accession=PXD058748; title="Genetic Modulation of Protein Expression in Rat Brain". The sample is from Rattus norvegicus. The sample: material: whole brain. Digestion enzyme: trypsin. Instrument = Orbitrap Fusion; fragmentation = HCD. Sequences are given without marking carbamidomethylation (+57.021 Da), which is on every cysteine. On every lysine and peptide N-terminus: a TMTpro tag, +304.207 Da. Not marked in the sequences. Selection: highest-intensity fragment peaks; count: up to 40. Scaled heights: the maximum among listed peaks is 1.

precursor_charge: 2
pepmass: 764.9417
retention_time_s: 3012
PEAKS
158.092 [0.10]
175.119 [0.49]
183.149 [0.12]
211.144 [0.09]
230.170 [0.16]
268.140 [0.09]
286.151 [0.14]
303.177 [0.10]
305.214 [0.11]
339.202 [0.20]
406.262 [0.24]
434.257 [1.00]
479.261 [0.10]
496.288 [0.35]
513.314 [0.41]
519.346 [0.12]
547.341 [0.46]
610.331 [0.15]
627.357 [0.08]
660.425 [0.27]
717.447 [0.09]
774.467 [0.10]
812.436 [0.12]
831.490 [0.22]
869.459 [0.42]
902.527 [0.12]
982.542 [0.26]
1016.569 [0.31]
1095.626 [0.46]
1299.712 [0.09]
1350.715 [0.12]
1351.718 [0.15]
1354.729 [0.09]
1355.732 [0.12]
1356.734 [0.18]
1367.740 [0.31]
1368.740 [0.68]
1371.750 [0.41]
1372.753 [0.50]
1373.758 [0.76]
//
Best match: ELLGGGANPLQR, 99%
Modified residues: only the fixed ones | Theoretical neutral mass: 1527.8694 Da | Precursor error: -0.3 ppm | Intensity explained: 63% | Order taken from the database: P9-L10
Identified fragments: 434.26 (b1) | 175.12 (y1) | 1095.63 (y11) | 547.34 (b2) | 869.46 (y9) | 513.31 (y4) | 496.29 (y4-NH3) | 1016.57 (b8) | 660.43 (b3) | 982.54 (y10) | 406.26 (a1) | 831.49 (b6) | 339.20 (int PLQ) | 610.33 (y5-NH3) | 286.15 (y2-NH3) | 519.35 (a2) | 183.15 (int PL-CO) | 812.44 (y8) | 902.53 (b7) | 305.21 (whole tag) | 774.47 (b5) | 303.18 (y2) | 158.09 (y1-NH3) | 211.14 (int PL) | 717.45 (b4) | 627.36 (y5)